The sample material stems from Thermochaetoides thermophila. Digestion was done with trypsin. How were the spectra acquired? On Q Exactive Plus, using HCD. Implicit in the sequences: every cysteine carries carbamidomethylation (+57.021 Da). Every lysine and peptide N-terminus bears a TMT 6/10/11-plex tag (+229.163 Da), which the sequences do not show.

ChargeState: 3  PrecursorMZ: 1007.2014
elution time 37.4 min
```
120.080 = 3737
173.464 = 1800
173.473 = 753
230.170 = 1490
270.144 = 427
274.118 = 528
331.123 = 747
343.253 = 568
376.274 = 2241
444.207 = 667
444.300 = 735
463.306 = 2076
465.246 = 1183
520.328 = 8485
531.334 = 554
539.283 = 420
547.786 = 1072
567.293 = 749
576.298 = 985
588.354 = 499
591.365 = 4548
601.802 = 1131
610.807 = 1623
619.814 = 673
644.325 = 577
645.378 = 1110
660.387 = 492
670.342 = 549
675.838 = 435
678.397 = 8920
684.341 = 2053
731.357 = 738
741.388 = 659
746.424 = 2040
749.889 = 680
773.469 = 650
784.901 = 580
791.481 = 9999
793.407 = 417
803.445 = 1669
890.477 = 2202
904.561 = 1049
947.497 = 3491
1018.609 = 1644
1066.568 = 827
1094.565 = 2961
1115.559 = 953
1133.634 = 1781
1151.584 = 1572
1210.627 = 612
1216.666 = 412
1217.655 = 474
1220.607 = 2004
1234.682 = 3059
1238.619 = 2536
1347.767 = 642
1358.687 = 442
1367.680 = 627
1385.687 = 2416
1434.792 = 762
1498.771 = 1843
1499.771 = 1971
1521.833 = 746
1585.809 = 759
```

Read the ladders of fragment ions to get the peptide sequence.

A precursor at m/z 1007.2014 with charge 3+ means a neutral mass of 3018.582 Da.

y series, reading in from the C-terminus, initial value water plus a proton (19.018):
y1 376.274: +357.256 = K(+229.16)
y2 463.306: +87.032 = S
y3 520.328: +57.022 = G
y4 591.365: +71.037 = A
y5 678.397: +87.032 = S
y6 791.481: +113.084 = L/I
y7 904.561: +113.080 = L/I
y8 1018.609: +114.048 = N
y9 1133.634: +115.025 = D
y10 1234.682: +101.048 = T
y11 1347.767: +113.085 = L/I
y12 1434.792: +87.025 = S
y13 1521.833: +87.041 = S
From the final y ion to the whole peptide (MH+): 1497.76 = residues not identified by this step

b series, read from the N-terminus, starting from a proton (1.007):
b1 343.253: +342.246 = L/I with the terminal +229.16
b2 444.300: +101.047 = T
b3 531.334: +87.034 = S
b4 588.354: +57.020 = G
b5 645.378: +57.024 = G
b6 746.424: +101.046 = T
b7 803.445: +57.021 = G
b8 890.477: +87.032 = S
b9 947.497: +57.020 = G
b10 1094.565: +147.068 = F
b11 1151.584: +57.019 = G
b12 1238.619: +87.035 = S
b13 1385.687: +147.068 = F
b14 1498.771: +113.084 = L/I
b15 1585.809: +87.038 = S

So the match is ITSGGTGSGFGSFLSSLTDNILSAGSK, and its mass works out to 3018.592 Da. These steps cannot tell L from I.

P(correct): 0.99
Assigned peaks: 120.08 [imm(F)]; 230.17 [tag ion]; 331.12 [int(TDN)]; 343.25 [b(1)]; 376.27 [y(1)]; 444.21 [int(LTDN)]; 444.30 [b(2)]; 463.31 [y(2)]; 520.33 [y(3)]; 531.33 [b(3)]; 588.35 [b(4)]; 591.37 [y(4)]; 645.38 [b(5)]; 660.39 [y(5)-H2O]; 678.40 [y(5)]; 746.42 [b(6)]; 773.47 [y(6)-H2O]; 791.48 [y(6)]; 803.45 [b(7)]; 890.48 [b(8)]; 904.56 [y(7)]; 947.50 [b(9)]; 1018.61 [y(8)]; 1066.57 [a(10)]; 1094.57 [b(10)]; 1133.63 [y(9)]; 1151.58 [b(11)]; 1210.63 [a(12)]; 1216.67 [y(10)-H2O]; 1217.66 [y(10)-NH3]; 1220.61 [b(12)-H2O]; 1234.68 [y(10)]; 1238.62 [b(12)]; 1347.77 [y(11)]; 1367.68 [b(13)-H2O]; 1385.69 [b(13)]; 1434.79 [y(12)]; 1498.77 [b(14)]; 1499.77 [b(14) 13C]; 1521.83 [y(13)]; 1585.81 [b(15)]